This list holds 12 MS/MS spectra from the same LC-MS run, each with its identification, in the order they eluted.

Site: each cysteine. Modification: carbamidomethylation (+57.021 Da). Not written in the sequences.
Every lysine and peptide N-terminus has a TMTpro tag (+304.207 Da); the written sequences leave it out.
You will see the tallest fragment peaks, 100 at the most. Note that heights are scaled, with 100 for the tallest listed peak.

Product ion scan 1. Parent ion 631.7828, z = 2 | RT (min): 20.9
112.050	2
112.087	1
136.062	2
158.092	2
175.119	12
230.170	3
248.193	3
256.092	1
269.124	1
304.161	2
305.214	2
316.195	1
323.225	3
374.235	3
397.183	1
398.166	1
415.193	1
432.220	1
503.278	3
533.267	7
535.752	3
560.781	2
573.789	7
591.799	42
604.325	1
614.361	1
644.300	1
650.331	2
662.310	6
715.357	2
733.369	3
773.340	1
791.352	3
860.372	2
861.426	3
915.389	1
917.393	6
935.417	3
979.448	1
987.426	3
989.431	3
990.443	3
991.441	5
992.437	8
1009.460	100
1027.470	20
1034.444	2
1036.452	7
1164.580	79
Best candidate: S(ph)EETQER
Confidence in the match: 90%
Close rivals: none in contention
Matched intensity: 13%
Marked peaks:
175.119,y1
304.161,y2
432.220,y3
533.267,y4
662.310,y5
791.352,y6
158.092,y1-17
415.193,y3-17
644.300,y5-18
773.340,y6-18
503.278,b2-98
733.369,b4-98
861.426,b5-98
112.087,R-17 immonium
305.214,cleaved tag

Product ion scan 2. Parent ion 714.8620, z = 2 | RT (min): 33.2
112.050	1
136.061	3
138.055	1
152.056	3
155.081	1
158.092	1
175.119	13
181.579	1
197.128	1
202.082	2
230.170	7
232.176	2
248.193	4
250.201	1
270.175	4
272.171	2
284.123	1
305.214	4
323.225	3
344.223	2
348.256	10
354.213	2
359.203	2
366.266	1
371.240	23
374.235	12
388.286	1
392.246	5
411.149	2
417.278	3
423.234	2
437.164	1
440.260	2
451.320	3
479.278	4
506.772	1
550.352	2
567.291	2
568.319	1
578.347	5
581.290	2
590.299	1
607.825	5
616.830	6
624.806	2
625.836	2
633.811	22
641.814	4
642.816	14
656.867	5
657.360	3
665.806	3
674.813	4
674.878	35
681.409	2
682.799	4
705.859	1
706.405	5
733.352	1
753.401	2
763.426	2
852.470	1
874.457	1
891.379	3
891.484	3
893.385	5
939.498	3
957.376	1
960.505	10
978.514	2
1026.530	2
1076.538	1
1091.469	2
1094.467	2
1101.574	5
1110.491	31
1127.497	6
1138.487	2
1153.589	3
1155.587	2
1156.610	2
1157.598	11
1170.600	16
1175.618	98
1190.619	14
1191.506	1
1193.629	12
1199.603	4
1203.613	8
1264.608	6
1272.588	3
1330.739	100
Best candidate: SSVQGQS(ph)PVR
Confidence in the match: 90%
Close rivals: none in contention
Matched intensity: 15%
Marked peaks:
175.119,y1
371.240,y3
392.246,b1
479.278,b2
578.347,b3
706.405,b4
763.426,b5
891.484,b6
158.092,y1-17
354.213,y3-17
440.260,y4-98
568.319,y5-98
753.401,y7-98
852.470,y8-98
939.498,y9-98
874.457,b6-17
960.505,b7-98
550.352,a3
705.859,precursor-18^2
305.214,cleaved tag

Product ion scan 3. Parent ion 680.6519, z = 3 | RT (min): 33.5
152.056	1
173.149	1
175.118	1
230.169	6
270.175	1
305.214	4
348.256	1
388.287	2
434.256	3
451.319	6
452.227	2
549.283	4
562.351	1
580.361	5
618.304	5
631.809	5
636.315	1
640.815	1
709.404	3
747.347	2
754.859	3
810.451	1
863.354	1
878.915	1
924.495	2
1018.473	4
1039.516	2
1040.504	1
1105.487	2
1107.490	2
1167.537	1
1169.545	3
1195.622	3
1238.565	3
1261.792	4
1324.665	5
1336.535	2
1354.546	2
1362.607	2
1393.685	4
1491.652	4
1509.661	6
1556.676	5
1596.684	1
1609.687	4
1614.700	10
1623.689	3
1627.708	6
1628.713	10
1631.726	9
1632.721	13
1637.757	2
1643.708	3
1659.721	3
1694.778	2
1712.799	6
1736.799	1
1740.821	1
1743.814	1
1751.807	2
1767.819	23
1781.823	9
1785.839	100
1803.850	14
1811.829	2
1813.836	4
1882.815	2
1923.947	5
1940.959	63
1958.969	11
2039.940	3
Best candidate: EDS(ph)ERDNTEEK
Confidence in the match: 90%
Close rivals: none in contention
Matched intensity: 16%
Marked peaks:
451.319,y1
580.361,y2
709.404,y3
810.451,y4
924.495,y5
1039.516,y6
1195.622,y7
1324.665,y8
1491.652,y9
434.256,b1
549.283,b2
562.351,y2-18
1393.685,y9-98
754.859,y10-98^2
618.304,b3-98
747.347,b4-98
452.227,b5-98^2
1018.473,b6-98
1362.607,b9-98
2039.940,precursor
305.214,cleaved tag

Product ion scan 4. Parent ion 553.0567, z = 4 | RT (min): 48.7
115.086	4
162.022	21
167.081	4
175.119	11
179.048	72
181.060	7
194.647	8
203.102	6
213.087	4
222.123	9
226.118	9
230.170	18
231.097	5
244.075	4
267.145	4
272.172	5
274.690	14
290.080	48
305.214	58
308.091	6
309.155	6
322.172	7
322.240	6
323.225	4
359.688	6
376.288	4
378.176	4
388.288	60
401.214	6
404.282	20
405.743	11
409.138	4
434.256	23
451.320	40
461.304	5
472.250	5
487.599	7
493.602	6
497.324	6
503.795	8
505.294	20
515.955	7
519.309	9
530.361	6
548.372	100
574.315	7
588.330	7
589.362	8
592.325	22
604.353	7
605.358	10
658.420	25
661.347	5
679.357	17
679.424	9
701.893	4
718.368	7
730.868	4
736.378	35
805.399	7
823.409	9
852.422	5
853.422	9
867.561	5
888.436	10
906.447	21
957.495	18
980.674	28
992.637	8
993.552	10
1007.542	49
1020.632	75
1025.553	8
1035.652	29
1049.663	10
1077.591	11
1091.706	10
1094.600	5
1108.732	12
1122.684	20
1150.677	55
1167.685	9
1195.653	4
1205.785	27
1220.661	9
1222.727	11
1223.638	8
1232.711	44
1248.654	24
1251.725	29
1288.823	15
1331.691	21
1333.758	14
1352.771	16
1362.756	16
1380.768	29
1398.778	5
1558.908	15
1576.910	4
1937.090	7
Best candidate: EASSGST(ph)PQKPK
Confidence in the match: 98%
Close rivals: none in contention
Matched intensity: 32%
Marked peaks:
451.320,y1
548.372,y2
274.690,y2^2
980.674,y3
1108.732,y4
1205.785,y5
434.256,b1
505.294,b2
592.325,b3
679.357,b4
736.378,b5
823.409,b6
530.361,y2-18
1091.706,y4-17
1288.823,y6-98
574.315,b3-18
661.347,b4-18
718.368,b5-18
805.399,b6-18
906.447,b7-98
658.420,int PQK
305.214,cleaved tag

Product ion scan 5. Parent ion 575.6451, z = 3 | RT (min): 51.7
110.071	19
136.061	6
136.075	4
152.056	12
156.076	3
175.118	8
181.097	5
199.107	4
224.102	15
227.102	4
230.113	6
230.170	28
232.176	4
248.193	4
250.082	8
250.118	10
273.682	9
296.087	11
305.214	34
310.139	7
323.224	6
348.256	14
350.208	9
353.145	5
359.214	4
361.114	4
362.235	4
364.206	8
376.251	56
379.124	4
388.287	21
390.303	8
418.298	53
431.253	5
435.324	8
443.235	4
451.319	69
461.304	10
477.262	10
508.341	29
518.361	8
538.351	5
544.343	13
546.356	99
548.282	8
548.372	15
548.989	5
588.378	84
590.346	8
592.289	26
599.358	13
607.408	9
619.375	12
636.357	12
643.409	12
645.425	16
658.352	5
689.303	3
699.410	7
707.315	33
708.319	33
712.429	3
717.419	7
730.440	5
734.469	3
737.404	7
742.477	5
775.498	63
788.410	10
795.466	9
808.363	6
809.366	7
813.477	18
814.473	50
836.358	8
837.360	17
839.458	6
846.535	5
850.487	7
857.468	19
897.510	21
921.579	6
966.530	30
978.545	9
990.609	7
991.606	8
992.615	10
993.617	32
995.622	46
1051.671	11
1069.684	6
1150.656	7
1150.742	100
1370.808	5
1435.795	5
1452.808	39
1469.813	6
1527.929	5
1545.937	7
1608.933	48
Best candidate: LQPST(ph)PEHK
Confidence in the match: 98%
Close rivals: none in contention
Matched intensity: 32%
Marked peaks:
451.319,y1
588.378,y2
717.419,y3
359.214,y3^2
814.473,y4
418.298,b1
546.356,b2
643.409,b3
730.440,b4
699.410,y3-18
350.208,y3-18^2
897.510,y5-98
712.429,b4-18
813.477,b5-98
390.303,a1
518.361,a2
110.071,H immonium
305.214,cleaved tag

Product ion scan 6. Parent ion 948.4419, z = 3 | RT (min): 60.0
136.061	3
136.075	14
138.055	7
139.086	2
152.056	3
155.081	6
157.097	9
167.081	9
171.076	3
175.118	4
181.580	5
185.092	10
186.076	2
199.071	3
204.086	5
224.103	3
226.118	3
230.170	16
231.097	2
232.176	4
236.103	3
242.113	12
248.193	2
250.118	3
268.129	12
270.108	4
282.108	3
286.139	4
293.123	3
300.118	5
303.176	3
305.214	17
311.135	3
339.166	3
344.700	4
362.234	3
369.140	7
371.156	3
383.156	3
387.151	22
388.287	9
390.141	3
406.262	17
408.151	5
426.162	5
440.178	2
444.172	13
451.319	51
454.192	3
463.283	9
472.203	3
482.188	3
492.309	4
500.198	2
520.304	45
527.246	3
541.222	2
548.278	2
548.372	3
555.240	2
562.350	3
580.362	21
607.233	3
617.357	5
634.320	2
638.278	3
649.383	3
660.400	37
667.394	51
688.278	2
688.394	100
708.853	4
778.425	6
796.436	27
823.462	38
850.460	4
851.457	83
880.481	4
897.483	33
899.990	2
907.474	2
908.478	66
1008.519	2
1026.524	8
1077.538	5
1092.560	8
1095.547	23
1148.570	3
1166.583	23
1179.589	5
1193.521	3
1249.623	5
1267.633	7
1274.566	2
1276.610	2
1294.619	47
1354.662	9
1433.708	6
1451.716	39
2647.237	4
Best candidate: TGGPAYGPSSDPSTAS(ph)ETESEK
Confidence in the match: 99%
Close rivals: none in contention
Matched intensity: 82%
Marked peaks:
451.319,y1
580.362,y2
667.394,y3
796.436,y4
897.483,y5
1026.524,y6
1193.521,y7
406.262,b1
463.283,b2
520.304,b3
617.357,b4
688.394,b5
851.457,b6
908.478,b7
1092.560,b9
1179.589,b10
1294.619,b11
562.350,y2-18
649.383,y3-18
778.425,y4-18
1008.519,y6-18
1095.547,y7-98
548.278,y7-98^2
1166.583,y8-98
1267.633,y9-98
634.320,y9-98^2
1354.662,y10-98
1451.716,y11-98
1276.610,b11-18
492.309,a3
660.400,a5
823.462,a6
880.481,a7
155.081,int GP
157.097,int PS-28
167.081,int PS-18
185.092,int PS
224.103,int GPS-18
226.118,int GPA
231.097,int ET
242.113,int GPS
268.129,int PST-18
282.108,int SDP-18
286.139,int PST
300.118,int SDP
387.151,int PSSD
136.075,Y immonium
305.214,cleaved tag

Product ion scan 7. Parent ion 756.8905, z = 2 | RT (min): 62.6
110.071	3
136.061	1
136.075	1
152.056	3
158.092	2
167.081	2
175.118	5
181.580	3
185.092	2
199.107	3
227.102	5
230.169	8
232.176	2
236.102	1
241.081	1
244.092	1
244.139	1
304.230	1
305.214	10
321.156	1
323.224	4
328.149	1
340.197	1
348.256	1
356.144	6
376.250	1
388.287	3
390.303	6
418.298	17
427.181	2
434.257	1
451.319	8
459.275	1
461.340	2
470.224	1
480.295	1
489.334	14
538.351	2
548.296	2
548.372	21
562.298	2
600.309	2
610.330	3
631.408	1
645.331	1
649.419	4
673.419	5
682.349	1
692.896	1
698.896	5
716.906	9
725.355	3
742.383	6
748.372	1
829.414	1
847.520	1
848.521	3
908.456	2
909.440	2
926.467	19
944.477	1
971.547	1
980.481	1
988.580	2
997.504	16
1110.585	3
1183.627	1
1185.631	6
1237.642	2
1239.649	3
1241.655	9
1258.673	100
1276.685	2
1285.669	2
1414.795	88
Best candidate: LAPSPGSGSLS(ph)R
Confidence in the match: 85%
Close rivals: LAPSPGSGS(ph)LSR [10%]
These differ only in where the modification sits.
Matched intensity: 23%
Marked peaks (best match):
175.118,y1
418.298,b1
489.334,b2
673.419,b4
971.547,b8
158.092,y1-17
244.139,y2-98
645.331,y7-98
742.383,y8-98
829.414,y9-98
926.467,y10-98
997.504,y11-98
390.303,a1
461.340,a2
748.372,precursor-17^2
305.214,cleaved tag

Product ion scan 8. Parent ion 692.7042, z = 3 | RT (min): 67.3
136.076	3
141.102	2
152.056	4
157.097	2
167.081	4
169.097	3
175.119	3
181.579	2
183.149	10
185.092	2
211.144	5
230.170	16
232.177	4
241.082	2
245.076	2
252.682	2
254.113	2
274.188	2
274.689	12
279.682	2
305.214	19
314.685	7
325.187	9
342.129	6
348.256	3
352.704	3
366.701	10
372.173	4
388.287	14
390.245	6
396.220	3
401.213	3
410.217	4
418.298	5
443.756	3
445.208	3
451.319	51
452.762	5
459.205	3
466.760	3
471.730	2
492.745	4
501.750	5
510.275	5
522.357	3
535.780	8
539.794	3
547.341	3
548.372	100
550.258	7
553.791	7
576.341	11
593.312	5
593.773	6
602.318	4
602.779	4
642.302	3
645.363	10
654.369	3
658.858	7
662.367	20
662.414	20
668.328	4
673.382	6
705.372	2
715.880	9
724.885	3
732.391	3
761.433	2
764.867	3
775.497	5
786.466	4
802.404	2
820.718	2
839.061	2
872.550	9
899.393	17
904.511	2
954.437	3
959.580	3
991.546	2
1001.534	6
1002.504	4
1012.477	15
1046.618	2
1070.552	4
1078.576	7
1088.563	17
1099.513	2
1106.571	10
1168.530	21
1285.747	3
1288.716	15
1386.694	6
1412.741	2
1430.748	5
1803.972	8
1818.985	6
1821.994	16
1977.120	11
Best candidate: RDS(ph)SSLSSPLNPK
Confidence in the match: 90%
Close rivals: RDSS(ph)SLSSPLNPK [5%]
These differ only in where the modification sits.
Matched intensity: 55%
Marked peaks (best match):
451.319,y1
548.372,y2
274.689,y2^2
662.414,y3
775.497,y4
872.550,y5
959.580,y6
1046.618,y7
576.341,b2
372.173,b3^2
459.205,b5^2
602.779,b8^2
764.867,b11^2
645.363,b3-98
732.391,b4-98
366.701,b4-98^2
899.393,b5-18
410.217,b5-98^2
1012.477,b6-18
466.760,b6-98^2
1099.513,b7-18
510.275,b7-98^2
550.258,b7-18^2
1106.571,b8-98
553.791,b8-98^2
593.773,b8-18^2
602.318,b9-98^2
642.302,b9-18^2
658.858,b10-98^2
1430.748,b11-98
715.880,b11-98^2
157.097,int SP-28
167.081,int SP-18
183.149,int PL-28
185.092,int SP
211.144,int PL
325.187,int PLN
305.214,cleaved tag

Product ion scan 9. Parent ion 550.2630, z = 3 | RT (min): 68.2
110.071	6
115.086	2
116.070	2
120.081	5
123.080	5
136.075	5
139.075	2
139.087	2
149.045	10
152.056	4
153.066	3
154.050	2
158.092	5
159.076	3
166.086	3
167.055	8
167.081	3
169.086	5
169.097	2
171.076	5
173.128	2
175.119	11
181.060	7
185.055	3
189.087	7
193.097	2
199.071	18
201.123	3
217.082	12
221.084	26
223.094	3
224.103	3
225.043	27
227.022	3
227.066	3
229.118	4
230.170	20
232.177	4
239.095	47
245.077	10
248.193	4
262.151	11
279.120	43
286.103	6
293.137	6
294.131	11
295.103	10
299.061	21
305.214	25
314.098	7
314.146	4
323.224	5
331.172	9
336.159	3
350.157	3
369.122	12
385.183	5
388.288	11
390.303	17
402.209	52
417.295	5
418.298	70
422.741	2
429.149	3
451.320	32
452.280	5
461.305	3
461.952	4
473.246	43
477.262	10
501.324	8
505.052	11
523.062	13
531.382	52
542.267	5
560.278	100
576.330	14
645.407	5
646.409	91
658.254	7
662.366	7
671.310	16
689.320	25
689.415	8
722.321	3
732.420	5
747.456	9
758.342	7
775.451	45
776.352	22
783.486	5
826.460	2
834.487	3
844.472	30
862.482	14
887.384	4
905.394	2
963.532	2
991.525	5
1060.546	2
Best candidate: LLDESESAAS(ph)SR
Confidence in the match: 90%
Close rivals: LLDESESAASS(ph)R [10%]
These differ only in where the modification sits.
Matched intensity: 57%
Marked peaks (best match):
175.119,y1
262.151,y2
429.149,y3
658.254,y6
418.298,b1
531.382,b2
646.409,b3
775.451,b4
862.482,b5
991.525,b6
158.092,y1-17
331.172,y3-98
402.209,y4-98
473.246,y5-98
560.278,y6-98
689.320,y7-98
776.352,y8-98
905.394,y9-98
844.472,b5-18
1060.546,b7-18
390.303,a1
747.456,a4
834.487,a5
963.532,a6
159.076,int SA
189.087,int ES-28
199.071,int ES-18
201.123,int LD-28
217.082,int ES
227.066,int DE-18
229.118,int LD
245.077,int DE
305.214,cleaved tag

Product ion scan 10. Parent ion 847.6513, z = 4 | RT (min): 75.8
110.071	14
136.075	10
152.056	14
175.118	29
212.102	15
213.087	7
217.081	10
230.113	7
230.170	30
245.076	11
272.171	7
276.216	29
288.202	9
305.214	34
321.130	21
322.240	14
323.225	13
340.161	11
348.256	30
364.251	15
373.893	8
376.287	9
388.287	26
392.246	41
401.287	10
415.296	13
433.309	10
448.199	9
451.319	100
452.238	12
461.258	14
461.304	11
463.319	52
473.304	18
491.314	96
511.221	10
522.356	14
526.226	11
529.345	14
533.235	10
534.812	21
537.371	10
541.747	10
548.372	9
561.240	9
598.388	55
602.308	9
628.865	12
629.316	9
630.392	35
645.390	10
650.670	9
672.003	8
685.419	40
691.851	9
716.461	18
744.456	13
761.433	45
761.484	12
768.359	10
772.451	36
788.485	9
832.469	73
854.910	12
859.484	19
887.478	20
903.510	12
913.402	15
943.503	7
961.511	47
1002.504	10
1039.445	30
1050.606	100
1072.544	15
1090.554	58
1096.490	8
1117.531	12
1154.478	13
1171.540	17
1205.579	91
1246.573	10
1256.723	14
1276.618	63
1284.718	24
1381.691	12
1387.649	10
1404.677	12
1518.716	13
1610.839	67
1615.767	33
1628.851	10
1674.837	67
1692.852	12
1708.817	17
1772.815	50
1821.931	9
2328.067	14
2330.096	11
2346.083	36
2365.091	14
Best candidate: EKDS(ph)PHM(ox)QDPNQADEEAMTQIIR
Confidence in the match: 99%
Close rivals: none in contention
Matched intensity: 40%
Marked peaks:
175.118,y1
288.202,y2
401.287,y3
529.345,y4
630.392,y5
761.433,y6
832.469,y7
961.511,y8
1090.554,y9
1205.579,y10
1276.618,y11
1404.677,y12
1518.716,y13
1615.767,y14
691.851,b6^2
1772.815,b9
943.503,y8-18
1072.544,y9-18
1387.649,y12-17
1050.606,b4-98
1284.718,b6-98
1674.837,b9-98
1708.817,b9-64
340.161,int PNQ
526.226,int PNQAD
110.071,H immonium
305.214,cleaved tag

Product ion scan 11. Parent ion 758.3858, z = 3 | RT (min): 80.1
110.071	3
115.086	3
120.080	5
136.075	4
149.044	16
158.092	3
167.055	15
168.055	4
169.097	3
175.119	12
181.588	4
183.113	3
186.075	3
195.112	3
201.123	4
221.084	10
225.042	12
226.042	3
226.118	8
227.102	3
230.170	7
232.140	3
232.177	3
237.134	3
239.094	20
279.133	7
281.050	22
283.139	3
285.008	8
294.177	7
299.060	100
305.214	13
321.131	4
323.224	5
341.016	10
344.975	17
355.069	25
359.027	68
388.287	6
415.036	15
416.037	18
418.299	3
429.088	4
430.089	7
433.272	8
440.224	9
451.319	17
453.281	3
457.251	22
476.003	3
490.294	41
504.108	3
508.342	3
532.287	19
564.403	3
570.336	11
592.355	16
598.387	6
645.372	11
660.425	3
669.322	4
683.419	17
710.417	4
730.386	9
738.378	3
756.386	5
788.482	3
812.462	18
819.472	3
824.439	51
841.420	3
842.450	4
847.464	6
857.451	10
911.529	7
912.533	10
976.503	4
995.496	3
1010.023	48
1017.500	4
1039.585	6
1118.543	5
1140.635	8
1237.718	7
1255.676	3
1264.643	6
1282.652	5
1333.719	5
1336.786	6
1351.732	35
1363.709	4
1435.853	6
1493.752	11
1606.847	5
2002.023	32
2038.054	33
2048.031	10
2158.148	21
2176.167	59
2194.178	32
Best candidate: MRYS(ph)PNTQVEILPQGR
Confidence in the match: 95%
Close rivals: none in contention
Matched intensity: 21%
Marked peaks:
175.119,y1
232.140,y2
457.251,y4
570.336,y5
683.419,y6
812.462,y7
911.529,y8
1039.585,y9
1140.635,y10
1351.732,y12
592.355,b2
158.092,y1-17
440.224,y4-17
1333.719,y12-18
824.439,b4-98
1264.643,b8-98
1363.709,b9-98
136.075,Y immonium
305.214,cleaved tag

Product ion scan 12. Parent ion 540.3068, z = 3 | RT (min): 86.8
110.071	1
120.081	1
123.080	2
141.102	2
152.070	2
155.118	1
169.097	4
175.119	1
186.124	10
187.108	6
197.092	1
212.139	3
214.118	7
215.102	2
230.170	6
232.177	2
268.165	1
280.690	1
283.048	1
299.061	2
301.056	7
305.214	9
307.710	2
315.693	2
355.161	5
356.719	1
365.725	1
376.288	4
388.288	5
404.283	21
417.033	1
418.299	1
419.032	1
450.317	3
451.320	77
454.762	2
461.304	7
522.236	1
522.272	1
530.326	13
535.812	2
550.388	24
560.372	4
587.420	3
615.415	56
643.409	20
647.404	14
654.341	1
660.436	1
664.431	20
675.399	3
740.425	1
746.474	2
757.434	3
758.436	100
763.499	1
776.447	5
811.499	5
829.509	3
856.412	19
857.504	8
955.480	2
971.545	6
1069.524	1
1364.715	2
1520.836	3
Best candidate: VGS(ph)LDVNVK
Confidence in the match: 99%
Close rivals: none in contention
Matched intensity: 70%
Marked peaks:
451.320,y1
550.388,y2
664.431,y3
763.499,y4
404.283,b1
461.304,b2
856.412,b5
955.480,b6
1069.524,b7
647.404,y3-17
746.474,y4-17
530.326,b3-98
643.409,b4-98
758.436,b5-98
857.504,b6-98
971.545,b7-98
376.288,a1
186.124,int VN-28
187.108,int DV-28
214.118,int VN
215.102,int DV
305.214,cleaved tag

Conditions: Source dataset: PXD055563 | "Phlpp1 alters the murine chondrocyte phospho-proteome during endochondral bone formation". Source species: Mus musculus. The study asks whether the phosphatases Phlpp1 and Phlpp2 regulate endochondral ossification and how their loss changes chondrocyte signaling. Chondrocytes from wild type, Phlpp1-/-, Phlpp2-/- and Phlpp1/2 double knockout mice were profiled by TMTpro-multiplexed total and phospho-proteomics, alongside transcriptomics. Conditions of this sample: material: chondrocytes; extract: phosphopeptide enriched (Fe-NTA); fraction: 12. Protein cleavage by trypsin. Data acquired on Orbitrap Fusion Lumos.